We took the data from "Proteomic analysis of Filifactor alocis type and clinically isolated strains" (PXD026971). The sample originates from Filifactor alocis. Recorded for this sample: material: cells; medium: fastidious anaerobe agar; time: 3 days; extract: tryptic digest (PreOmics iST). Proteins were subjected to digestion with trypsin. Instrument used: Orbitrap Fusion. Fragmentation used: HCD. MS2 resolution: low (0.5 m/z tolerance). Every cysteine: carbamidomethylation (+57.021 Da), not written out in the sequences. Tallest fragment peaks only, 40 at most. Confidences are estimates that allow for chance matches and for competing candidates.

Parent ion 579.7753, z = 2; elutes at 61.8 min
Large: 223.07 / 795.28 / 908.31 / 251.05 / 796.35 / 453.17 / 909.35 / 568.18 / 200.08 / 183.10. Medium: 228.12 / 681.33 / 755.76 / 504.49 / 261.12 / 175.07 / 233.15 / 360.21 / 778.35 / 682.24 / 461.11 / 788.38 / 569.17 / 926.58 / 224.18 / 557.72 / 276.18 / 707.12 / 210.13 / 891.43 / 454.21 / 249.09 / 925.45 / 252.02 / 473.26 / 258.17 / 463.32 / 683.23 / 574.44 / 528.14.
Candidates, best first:
1) SYLNLDYDR, probability 99%
Molecular formula: C51H75N13O18
Theoretical neutral mass: 1157.5353 Da
Share of listed intensity explained: 66%
Cleavages seen: 6 of 8
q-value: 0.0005
Species: Filifactor alocis
Precursor neutral mass: 1157.536 Da
Residues the ladder does not order: S1-Y2, Y7-D8
Assigned peaks: {"175.07": "y1", "223.07": "a2", "233.15": "b2-H2O", "251.05": "b2", "453.17": "y3", "454.21": "y3 iso1", "461.11": "b4-NH3", "568.18": "y4", "569.17": "y4 iso1", "681.33": "y5", "778.35": "y6-NH3", "795.28": "y6", "796.35": "y6 iso1", "891.43": "y7-NH3", "908.31": "y7", "909.35": "y7 iso1"}